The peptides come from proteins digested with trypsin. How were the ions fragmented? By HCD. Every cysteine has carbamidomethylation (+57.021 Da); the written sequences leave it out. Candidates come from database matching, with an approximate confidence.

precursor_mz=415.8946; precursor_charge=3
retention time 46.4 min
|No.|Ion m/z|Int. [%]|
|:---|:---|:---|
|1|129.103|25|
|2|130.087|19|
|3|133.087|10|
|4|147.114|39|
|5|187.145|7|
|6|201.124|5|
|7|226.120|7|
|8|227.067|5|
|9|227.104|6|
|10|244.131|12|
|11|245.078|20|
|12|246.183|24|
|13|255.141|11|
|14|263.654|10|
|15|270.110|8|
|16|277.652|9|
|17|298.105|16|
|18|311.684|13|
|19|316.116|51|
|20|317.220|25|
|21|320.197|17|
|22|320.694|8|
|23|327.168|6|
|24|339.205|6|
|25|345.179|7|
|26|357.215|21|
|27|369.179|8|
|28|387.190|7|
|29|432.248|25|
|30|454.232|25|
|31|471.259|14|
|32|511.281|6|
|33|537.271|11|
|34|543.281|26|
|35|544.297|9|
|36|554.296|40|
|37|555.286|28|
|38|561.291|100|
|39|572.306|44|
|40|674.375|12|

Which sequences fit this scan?
KDINTIEDAVK
ID confidence: confident
Not ruled out: nothing close

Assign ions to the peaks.
y1-18 129.103 | y1-17 130.087 | y1 147.114 | b2-18 226.120 | internal ED-18 227.067 | b2-17 227.104 | b2 244.131 | internal ED 245.078 | y2 246.183 | b5-18^2 277.652 | internal EDA-18 298.105 | internal EDA 316.116 | y3 317.220 | b3-18 339.205 | b3 357.215 | y4 432.248 | b4-17 454.232 | b4 471.259 | y5-18 543.281 | b5-18 554.296 | b5-17 555.286 | y5 561.291 | b5 572.306 | y6 674.375

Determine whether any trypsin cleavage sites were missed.
1 altogether: after K1.

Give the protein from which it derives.
NAD-dependent protein deacetylase sirtuin-1 (SIRT1, Q96EB6), residues 238 to 248.

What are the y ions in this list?
y1, y2, y3, y4, y5 and y6.

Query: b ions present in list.
b2, b3, b4 and b5.